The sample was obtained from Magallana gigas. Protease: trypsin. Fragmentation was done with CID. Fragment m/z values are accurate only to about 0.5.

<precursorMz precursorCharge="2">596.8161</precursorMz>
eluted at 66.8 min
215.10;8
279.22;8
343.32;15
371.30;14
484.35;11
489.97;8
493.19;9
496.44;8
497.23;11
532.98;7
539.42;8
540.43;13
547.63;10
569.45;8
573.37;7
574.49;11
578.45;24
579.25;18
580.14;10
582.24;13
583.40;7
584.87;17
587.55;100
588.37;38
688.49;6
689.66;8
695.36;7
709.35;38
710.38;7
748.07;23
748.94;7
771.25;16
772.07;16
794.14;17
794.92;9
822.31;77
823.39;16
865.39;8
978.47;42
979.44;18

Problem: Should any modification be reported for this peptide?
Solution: Modifications to report: none.

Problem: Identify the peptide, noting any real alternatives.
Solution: LTGVLDTSQMK
ID confidence: 99%

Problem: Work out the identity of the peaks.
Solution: 587.55 prec-H2O^2 | 822.31 y7 | 978.47 y9 | 709.35 y6 | 979.44 y9+i | 823.39 y7+i | 343.32 a4 | 371.30 b4 | 540.43 y10^2 | 484.35 b5 | 493.19 y4 | 489.97 y9^2 | 215.10 b2 | 710.38 y6+i